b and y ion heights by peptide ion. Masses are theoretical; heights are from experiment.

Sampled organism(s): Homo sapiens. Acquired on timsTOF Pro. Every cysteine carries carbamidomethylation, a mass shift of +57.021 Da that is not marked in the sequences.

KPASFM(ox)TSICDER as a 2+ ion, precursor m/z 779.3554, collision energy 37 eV
226.155;49 = b2
297.192;41 = b3
304.162;75 = y2
384.224;24 = b4
419.188;40 = y3
531.293;44 = b5
579.219;83 = y4
678.328;29 = b6
692.303;37 = y5
779.335;60 = y6
779.376;100 = b7
866.408;45 = b8
880.383;48 = y7
979.492;7 = b9
1027.418;7 = y8
1174.487;30 = y9
1254.549;50 = b11
1261.519;25 = y10
1332.556;16 = y11
1383.592;6 = b12
1429.609;27 = y12

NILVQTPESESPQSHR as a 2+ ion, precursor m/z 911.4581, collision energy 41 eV
228.134;38 = b2
312.178;100 = y2
341.218;32 = b3
399.210;17 = y3
440.287;89 = b4
568.345;7 = b5
624.321;26 = y5
669.393;49 = b6
711.353;16 = y6
840.396;37 = y7
927.428;18 = y8
1153.523;51 = y10
1254.571;16 = y11
1382.630;39 = y12
1481.698;50 = y13

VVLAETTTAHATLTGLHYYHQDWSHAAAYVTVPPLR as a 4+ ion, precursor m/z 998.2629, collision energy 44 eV
482.309;80 = y4
512.308;26 = b5
682.425;57 = y6
781.493;60 = y7
841.936;100 = y15++
858.968;29 = b17++
944.556;71 = y8
1015.594;50 = y9
1090.560;80 = b20++
1157.668;12 = y11

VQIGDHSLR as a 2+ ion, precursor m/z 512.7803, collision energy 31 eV
228.134;45 = b2
288.203;36 = y2
375.235;23 = y3
512.294;70 = y4
513.267;32 = b5
627.321;54 = y5
684.342;77 = y6
737.358;6 = b7
797.426;100 = y7
925.485;7 = y8

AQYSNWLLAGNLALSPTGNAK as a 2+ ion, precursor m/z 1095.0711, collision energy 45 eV
332.193;49 = y3
363.166;42 = b3
389.214;52 = y4
450.198;16 = b4
564.241;38 = b5
587.315;100 = y6
674.347;64 = y7
750.321;37 = b6
787.431;40 = y8
858.468;45 = y9
863.405;44 = b7
971.552;24 = y10
976.489;46 = b8
1047.526;67 = b9
1085.595;25 = y11
1104.547;44 = b10
1142.616;59 = y12
1213.654;8 = y13
1326.738;38 = y14
1331.674;33 = b12
1402.711;18 = b13
1439.822;24 = y15

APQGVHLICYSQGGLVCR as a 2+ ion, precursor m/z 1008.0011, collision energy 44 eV
335.150;65 = y2
354.177;77 = b4
434.218;38 = y3
453.246;100 = b5
590.305;62 = b6
604.324;70 = y5
661.345;32 = y6
703.389;94 = b7
789.404;75 = y7
816.473;16 = b8
876.436;64 = y8
976.503;33 = b9
1039.499;74 = y9
1199.530;32 = y10
1226.599;30 = b11
1312.614;65 = y11
1425.698;54 = y12
1562.757;67 = y13

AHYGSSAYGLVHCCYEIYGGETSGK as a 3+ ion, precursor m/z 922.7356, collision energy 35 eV
209.103;45 = b2
372.167;100 = b3
429.188;34 = b4
578.278;63 = y6
622.296;80 = b12++
635.299;25 = y7
674.289;18 = b7
702.312;38 = b13++
762.311;17 = y13++
798.363;39 = y8
830.840;79 = y14++
863.859;45 = b15++
911.447;18 = y9
928.380;39 = b16++
984.922;33 = b17++
1046.959;55 = y18++
1066.454;80 = b18++
1106.526;45 = b11
1169.509;32 = y21++
1198.020;47 = y22++
1238.520;34 = b22++
1279.552;32 = y23++
1282.036;43 = b23++
1310.547;34 = b24++
1363.583;8 = y12

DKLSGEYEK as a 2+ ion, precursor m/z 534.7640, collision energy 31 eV
244.129;54 = b2
276.155;38 = y2
357.213;55 = b3
439.219;68 = y3
501.267;19 = b5
625.283;44 = y5
630.309;32 = b6
712.315;100 = y6
825.399;64 = y7
922.415;42 = b8

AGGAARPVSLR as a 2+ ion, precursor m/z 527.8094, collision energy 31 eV
257.124;23 = b4
288.203;8 = y2
375.235;19 = y3
474.303;11 = y4
484.263;31 = b6
571.356;100 = y5
680.384;11 = b8
767.416;22 = b9
880.500;16 = b10

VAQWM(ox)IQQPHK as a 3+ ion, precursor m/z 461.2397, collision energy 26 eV
284.172;25 = y2
299.171;18 = b3
375.716;38 = y6++
381.224;100 = y3
485.251;29 = b4
509.283;16 = y4
542.274;41 = y8++
606.303;19 = y9++
637.342;44 = y5
641.822;35 = y10++
750.426;39 = y6
897.461;39 = y7
1083.540;30 = y8

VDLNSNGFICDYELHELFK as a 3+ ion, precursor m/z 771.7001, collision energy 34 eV
215.103;54 = b2
294.181;9 = y2
328.187;67 = b3
407.265;43 = y3
442.230;9 = b4
536.308;16 = y4
539.782;55 = y8++
597.295;8 = y9++
673.367;43 = y5
677.311;42 = y10++
700.326;55 = b7
733.853;36 = y11++
786.451;16 = y6
807.387;51 = y12++
835.898;27 = y13++
847.394;31 = b8
892.919;67 = y14++
915.493;62 = y7
936.435;49 = y15++
960.479;38 = b9
993.457;100 = y16++
1049.999;64 = y17++
1078.557;53 = y8
1107.512;71 = y18++
1120.509;41 = b10
1193.584;18 = y9
1353.614;22 = y10
1466.698;9 = y11